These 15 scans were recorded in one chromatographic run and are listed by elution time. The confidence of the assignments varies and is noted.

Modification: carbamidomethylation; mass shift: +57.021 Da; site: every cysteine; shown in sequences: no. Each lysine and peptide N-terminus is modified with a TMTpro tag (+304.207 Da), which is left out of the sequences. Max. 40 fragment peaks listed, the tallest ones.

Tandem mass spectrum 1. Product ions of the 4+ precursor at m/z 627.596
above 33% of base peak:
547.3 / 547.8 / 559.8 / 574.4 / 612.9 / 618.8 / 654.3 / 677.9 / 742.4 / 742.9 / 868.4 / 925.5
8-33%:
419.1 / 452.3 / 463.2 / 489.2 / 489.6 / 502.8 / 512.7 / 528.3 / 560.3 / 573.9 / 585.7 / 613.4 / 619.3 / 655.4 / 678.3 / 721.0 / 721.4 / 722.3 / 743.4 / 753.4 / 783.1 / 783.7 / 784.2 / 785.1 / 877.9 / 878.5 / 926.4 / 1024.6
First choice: WYVDGVEVHNAQTKPR (confidence 0.99)
Chemical formula: C101[13C]14H177N27[15N]4O31; Explained intensity: 49%; Backbone bonds with an ion: 8 of 15; Cleavage: one end was not made by the enzyme
What each peak is: [(463.2, "a1 or b5++"), (502.8, "y6++"), (547.3, "y12+++"), (559.8, "y7++"), (618.8, "y14+++"), (654.3, "b2"), (655.4, "b2 M+1"), (677.9, "y9++"), (742.4, "y10++"), (753.4, "b3"), (868.4, "b4"), (877.9, "y13++"), (925.5, "b5"), (926.4, "b5 M+1"), (1024.6, "b6")]

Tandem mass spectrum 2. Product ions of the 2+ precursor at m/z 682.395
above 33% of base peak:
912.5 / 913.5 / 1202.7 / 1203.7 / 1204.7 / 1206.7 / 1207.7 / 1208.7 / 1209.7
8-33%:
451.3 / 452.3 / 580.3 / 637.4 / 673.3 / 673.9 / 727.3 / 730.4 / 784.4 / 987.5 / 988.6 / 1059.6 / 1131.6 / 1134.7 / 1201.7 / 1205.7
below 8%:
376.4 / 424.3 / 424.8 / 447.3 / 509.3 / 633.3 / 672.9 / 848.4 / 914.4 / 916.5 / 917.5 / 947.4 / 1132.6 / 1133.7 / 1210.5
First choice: AAWSGAVLAGR at M+1 (confidence 0.80)
What each peak is: [(376.4, "b1"), (447.3, "b2"), (633.3, "b3"), (672.9, "prec-H2O++"), (673.9, "prec-NH3++"), (730.4, "y8"), (848.4, "b6"), (916.5, "y9"), (947.4, "b7"), (987.5, "y10"), (1131.6, "b9"), (1132.6, "b9 M+1")]

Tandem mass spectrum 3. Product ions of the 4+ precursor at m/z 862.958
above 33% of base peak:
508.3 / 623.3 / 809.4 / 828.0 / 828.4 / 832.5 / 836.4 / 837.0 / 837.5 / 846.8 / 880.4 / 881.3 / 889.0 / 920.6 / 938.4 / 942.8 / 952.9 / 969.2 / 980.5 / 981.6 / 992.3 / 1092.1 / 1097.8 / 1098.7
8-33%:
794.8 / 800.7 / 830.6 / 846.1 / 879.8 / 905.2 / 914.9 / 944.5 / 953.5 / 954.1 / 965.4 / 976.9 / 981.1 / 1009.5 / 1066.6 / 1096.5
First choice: KTQTVCSFTDGALVQHQEWDGK at M+1 (confidence 0.90)
Chemical formula: C133[13C]21H242N34[15N]6O46S; Explained intensity: 22%; Backbone bonds with an ion: 7 of 21
What each peak is: [(508.3, "y2"), (623.3, "y3"), (809.4, "y4"), (836.4, "y12++"), (889.0, "b10++"), (938.4, "y5"), (952.9, "b12++"), (981.1, "b20+++"), (1066.6, "y6")]

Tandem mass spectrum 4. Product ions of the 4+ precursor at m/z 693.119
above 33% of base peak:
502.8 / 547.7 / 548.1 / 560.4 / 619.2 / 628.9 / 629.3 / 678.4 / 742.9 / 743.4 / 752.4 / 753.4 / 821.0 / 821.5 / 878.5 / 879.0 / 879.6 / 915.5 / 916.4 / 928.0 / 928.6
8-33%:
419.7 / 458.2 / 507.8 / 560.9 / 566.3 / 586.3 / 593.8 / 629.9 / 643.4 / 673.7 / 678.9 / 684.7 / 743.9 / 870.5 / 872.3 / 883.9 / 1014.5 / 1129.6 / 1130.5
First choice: FNWYVDGVEVHN(+0.98)AQTKPR (confidence 0.90) / FNWYVDGVEVHNAQ(+0.98)TKPR (confidence 0.05)
Chemical formula: C114[13C]14H191N29[15N]4O35; Explained intensity: 64%; Backbone bonds with an ion: 11 of 17
What each peak is under the best match: [(502.8, "y6++"), (507.8, "b5++"), (547.7, "y12+++"), (560.4, "y7++"), (566.3, "b2"), (586.3, "y13+++"), (593.8, "b7++"), (619.2, "y14+++"), (628.9, "y8++"), (643.4, "b8++"), (673.7, "y15+++"), (678.4, "y9++"), (742.9, "y10++"), (752.4, "b3"), (753.4, "b3 M+1"), (821.0, "y12++"), (878.5, "y13++"), (883.9, "b12++"), (915.5, "b4"), (916.4, "b4 M+1"), (928.0, "y14++"), (1014.5, "b5"), (1129.6, "b6"), (1130.5, "b6 M+1")]

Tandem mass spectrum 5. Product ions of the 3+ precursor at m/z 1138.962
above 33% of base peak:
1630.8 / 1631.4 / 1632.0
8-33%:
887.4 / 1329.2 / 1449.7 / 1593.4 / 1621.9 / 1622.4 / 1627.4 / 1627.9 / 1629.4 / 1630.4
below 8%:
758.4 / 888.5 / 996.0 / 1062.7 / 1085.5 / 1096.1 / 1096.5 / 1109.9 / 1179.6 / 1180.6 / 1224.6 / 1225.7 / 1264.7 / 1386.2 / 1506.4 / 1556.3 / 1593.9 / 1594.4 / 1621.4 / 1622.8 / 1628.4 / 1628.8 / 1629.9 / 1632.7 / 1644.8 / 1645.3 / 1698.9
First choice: SKAEAESLYQSKYEELQITAGR at M+1 (confidence 0.50) / SKAEAESLYQ(+0.98)SKYEELQITAGR (confidence 0.35)
What each peak is under the best match: [(758.4, "y7"), (887.4, "y8"), (1179.6, "y10"), (1224.6, "b6"), (1225.7, "b6 M+1"), (1449.7, "b17++"), (1556.3, "b19++"), (1593.9, "y11-H2O")]

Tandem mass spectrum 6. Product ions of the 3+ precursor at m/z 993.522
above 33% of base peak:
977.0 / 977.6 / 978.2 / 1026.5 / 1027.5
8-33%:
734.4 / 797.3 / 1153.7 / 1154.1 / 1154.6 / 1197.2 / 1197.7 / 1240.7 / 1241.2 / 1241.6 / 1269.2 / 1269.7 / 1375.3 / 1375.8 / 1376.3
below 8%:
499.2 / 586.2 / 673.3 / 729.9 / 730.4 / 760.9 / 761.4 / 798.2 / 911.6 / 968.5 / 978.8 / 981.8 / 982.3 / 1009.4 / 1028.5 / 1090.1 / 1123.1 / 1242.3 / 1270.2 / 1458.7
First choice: CGLVPVLAENYKPQQSSGPDPN (confidence 0.90)
Chemical formula: C118[13C]14H210N30[15N]4O41S; Explained intensity: 54%; Backbone bonds with an ion: 8 of 21; Cleavage: one end was not made by the enzyme
What each peak is: [(499.2, "y5"), (586.2, "y6"), (673.3, "y7"), (729.9, "y11++"), (734.4, "b4"), (760.9, "b11++"), (977.0, "b12++"), (1009.4, "y10-NH3"), (1026.5, "y10"), (1027.5, "y10 M+1"), (1123.1, "y18++"), (1153.7, "b15++"), (1197.2, "b16++"), (1240.7, "b17++"), (1269.2, "b18++"), (1375.3, "b20++"), (1458.7, "y11")]

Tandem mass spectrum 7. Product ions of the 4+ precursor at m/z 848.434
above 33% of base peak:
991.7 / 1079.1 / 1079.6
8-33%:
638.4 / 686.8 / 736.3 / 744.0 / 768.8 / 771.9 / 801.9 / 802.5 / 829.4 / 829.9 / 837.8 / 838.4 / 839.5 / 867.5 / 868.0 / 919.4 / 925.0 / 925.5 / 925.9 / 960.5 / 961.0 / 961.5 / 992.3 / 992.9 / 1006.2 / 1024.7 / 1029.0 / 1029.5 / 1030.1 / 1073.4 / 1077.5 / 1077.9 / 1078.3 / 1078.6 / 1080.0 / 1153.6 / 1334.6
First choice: AFN(+0.98)AETFTFHADMCTLSEKEK (confidence 0.85)
Chemical formula: C132[13C]21H235N29[15N]6O46S2; Explained intensity: 27%; Backbone bonds with an ion: 7 of 20
What each peak is: [(638.4, "b3"), (736.3, "b10++"), (771.9, "b11++"), (829.4, "b12++"), (838.4, "b5"), (867.5, "y9++"), (925.0, "y10++"), (961.0, "y11++"), (1006.2, "y20+++"), (1029.0, "y12++"), (1334.6, "b9")]

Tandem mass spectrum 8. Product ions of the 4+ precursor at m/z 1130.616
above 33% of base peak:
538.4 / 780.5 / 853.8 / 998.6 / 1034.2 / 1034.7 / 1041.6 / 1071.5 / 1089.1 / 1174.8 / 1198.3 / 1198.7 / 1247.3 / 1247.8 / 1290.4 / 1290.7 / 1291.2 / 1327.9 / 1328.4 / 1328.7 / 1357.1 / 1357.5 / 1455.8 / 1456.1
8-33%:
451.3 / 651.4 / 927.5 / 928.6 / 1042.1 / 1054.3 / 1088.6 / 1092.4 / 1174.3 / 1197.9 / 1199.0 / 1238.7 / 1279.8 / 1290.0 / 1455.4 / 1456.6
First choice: YLAEVAAGDDKKGIVDQSQQAYQEAFEISK at M+1 (confidence 0.70)
What each peak is: [(451.3, "y1"), (538.4, "y2"), (651.4, "y3"), (780.5, "y4"), (853.8, "b16+++"), (927.5, "y5"), (998.6, "y6"), (1174.3, "b24+++"), (1198.3, "b25+++"), (1238.7, "y8-NH3"), (1279.8, "b16++"), (1290.0, "y27+++ or b27+++"), (1327.9, "b28+++"), (1357.1, "b29+++")]

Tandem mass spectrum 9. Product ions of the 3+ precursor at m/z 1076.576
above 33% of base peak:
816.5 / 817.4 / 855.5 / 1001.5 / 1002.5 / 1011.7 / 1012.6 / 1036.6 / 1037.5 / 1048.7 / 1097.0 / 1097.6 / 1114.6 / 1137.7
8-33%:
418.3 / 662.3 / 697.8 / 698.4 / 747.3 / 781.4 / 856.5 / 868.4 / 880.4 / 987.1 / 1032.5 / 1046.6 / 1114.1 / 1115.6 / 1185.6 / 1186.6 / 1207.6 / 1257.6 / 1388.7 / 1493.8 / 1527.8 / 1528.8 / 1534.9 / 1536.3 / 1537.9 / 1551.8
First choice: LPQLVGVSTSLQGGSN(+0.98)GAAAIGQPSGELGTR (confidence 0.75) / LPQLVGVSTSLQ(+0.98)GGSNGAAAIGQPSGELGTR (confidence 0.05)
What each peak is under the best match: [(418.3, "b1"), (816.5, "y8"), (817.4, "y8 M+1"), (855.5, "b5"), (856.5, "b5 M+1"), (1001.5, "y10"), (1002.5, "y10 M+1"), (1011.7, "b7"), (1012.6, "b7 M+1"), (1048.7, "b20-H2O++"), (1097.6, "y11-NH3"), (1114.1, "b21++"), (1114.6, "y11"), (1115.6, "y11 M+1"), (1185.6, "y12"), (1186.6, "y12 M+1"), (1527.8, "b30++ or b12")]

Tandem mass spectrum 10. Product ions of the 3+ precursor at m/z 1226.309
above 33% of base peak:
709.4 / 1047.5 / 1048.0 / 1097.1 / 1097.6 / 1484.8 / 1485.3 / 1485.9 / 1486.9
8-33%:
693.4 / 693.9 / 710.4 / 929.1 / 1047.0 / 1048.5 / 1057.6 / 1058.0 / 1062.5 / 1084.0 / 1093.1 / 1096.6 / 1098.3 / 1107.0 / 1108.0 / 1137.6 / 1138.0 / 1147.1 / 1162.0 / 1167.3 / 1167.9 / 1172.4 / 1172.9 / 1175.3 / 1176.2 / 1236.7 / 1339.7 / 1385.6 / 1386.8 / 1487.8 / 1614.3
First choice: EAGFPPGVVN(+0.98)IVPGYGPTAGAAISSHMDIDK (confidence 0.30)
What each peak is: [(709.4, "b4"), (929.1, "y16-H2O++"), (1048.0, "y18++"), (1062.5, "y6"), (1096.6, "y19++"), (1236.7, "y8"), (1386.8, "b11"), (1484.8, "y27++"), (1485.9, "b12"), (1486.9, "b12 M+1")]

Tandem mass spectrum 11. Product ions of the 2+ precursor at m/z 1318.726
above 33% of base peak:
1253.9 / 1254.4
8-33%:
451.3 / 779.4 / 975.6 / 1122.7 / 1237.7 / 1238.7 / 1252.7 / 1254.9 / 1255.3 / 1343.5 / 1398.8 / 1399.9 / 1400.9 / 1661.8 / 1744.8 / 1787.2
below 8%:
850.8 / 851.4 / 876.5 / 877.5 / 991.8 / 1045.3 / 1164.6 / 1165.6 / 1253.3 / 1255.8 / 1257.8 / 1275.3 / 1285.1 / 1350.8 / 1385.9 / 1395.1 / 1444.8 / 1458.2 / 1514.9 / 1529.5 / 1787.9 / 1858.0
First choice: LLSEEVFDFSSGQ(+0.98)ITQVK (confidence 0.85)
Chemical formula: C107[13C]14H192N22[15N]4O38; Explained intensity: 22%; Backbone bonds with an ion: 9 of 17
What each peak is: [(451.3, "y1"), (779.4, "y4"), (876.5, "b5"), (975.6, "b6"), (1122.7, "b7"), (1165.6, "y8"), (1237.7, "b8"), (1252.7, "y9"), (1514.9, "y11"), (1661.8, "y12"), (1744.8, "b13"), (1858.0, "b14")]

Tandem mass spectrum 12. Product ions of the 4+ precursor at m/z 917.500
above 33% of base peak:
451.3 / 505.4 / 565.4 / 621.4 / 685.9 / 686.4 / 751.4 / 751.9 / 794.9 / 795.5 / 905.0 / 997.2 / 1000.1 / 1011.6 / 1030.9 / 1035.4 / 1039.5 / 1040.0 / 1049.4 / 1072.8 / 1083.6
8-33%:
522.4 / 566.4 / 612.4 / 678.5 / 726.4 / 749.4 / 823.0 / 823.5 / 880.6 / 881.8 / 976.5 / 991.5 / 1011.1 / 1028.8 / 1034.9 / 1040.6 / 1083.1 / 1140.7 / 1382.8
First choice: TVPPAVTGITFLSGGQSEEEASINLNAINK at M+1 (confidence 0.60) / TVPPAVTGITFLSGGQSEEEASIN(+0.98)LNAINK (confidence 0.15) / TVPPAVTGITFLSGGQ(+0.98)SEEEASINLNAINK (confidence 0.10)
What each peak is under the best match: [(451.3, "y1"), (505.4, "b2"), (565.4, "y2"), (566.4, "y2 M+1"), (678.5, "y3"), (749.4, "y4"), (823.5, "b14++"), (976.5, "y6"), (1011.1, "y16++"), (1040.0, "y17++"), (1072.8, "y7-H2O"), (1083.1, "y18++"), (1140.7, "b9")]

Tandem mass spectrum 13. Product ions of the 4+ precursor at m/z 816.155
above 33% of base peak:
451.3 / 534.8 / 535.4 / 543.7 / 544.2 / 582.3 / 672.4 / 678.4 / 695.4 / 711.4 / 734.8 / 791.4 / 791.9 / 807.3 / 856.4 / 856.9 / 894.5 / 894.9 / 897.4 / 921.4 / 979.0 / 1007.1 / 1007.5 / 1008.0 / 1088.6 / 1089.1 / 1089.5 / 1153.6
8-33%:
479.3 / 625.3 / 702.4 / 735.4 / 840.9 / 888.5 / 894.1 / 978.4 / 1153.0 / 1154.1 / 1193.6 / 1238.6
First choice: MVHN(+0.98)GIEYGDMQLICEAYHLMK (confidence 0.98)
Chemical formula: C131[13C]14H227N31[15N]4O41S4; Explained intensity: 51%; Backbone bonds with an ion: 12 of 21
What each peak is: [(451.3, "y1"), (479.3, "b6++"), (535.4, "b2"), (543.7, "b7++"), (582.3, "y2"), (625.3, "b8++"), (672.4, "b3"), (678.4, "y8++ or y3-NH3"), (695.4, "y3"), (711.4, "b10++"), (735.4, "y9++"), (791.4, "y10++"), (840.9, "b12++"), (897.4, "b13++"), (921.4, "y12++"), (979.0, "y13++"), (1007.1, "y14++"), (1088.6, "y15++"), (1153.0, "y16++")]

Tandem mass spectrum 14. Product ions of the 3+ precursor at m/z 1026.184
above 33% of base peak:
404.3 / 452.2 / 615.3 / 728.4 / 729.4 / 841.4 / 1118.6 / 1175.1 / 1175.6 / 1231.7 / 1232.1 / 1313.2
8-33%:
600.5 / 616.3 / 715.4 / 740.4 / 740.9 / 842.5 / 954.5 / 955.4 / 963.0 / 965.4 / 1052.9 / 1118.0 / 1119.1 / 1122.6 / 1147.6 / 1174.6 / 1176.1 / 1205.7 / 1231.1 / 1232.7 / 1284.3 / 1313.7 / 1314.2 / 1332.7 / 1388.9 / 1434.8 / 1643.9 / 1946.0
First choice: unidentified

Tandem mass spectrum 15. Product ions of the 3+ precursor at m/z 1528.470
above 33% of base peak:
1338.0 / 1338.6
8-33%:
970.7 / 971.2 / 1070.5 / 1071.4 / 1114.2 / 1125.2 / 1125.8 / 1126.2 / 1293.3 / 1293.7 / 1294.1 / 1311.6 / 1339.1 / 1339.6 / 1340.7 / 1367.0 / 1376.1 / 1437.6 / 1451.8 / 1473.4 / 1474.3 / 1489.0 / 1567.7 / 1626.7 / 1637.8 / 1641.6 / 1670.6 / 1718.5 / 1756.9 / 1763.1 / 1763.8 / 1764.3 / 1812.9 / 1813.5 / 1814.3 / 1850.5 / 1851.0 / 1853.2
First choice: VFDEFQPLVEEPQNLVKQNCELFEQLGEYK at M+1 (confidence 0.60)
What each peak is: [(1070.5, "b6"), (1311.6, "b17++"), (1473.4, "y19++"), (1637.8, "b11"), (1756.9, "y24++")]

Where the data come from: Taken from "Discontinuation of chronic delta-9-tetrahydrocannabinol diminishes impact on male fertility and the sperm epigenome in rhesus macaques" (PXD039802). Species: Macaca mulatta. Digestion enzyme: trypsin. Acquisition was done on Orbitrap Fusion. MS2 resolution: low (0.5 m/z tolerance).